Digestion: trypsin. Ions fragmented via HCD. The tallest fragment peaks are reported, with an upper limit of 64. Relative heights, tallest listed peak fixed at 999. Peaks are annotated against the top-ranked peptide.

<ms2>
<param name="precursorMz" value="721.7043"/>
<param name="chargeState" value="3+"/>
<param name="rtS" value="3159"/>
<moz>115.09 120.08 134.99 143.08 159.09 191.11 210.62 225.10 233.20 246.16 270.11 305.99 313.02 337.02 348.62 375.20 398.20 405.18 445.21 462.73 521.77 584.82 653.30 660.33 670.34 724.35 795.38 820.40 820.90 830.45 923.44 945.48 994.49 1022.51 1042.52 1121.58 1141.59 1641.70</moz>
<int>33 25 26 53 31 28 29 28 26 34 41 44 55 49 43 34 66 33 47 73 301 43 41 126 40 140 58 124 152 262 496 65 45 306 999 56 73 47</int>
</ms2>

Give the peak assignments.
  115.09 int. AA-28
  143.08 int. AA
  159.09 W immonium
  225.10 b2
  246.16 y2
  270.11 int. PDG
  375.20 y3
  398.20 b7^2
  521.77 y10^2
  653.30 b5
  660.33 y6
  724.35 b6
  795.38 b7
  830.45 y8
  923.44 b8
  945.48 y9
  1022.51 b9
  1042.52 y10
  1121.58 b10
  1141.59 y11

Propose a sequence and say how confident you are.
1. SHLWEAAQVVPDGLGLDEAR: 99%

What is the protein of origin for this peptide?
Tribbles homolog 3 (TRIB3, Q96RU7), residues 327 to 346.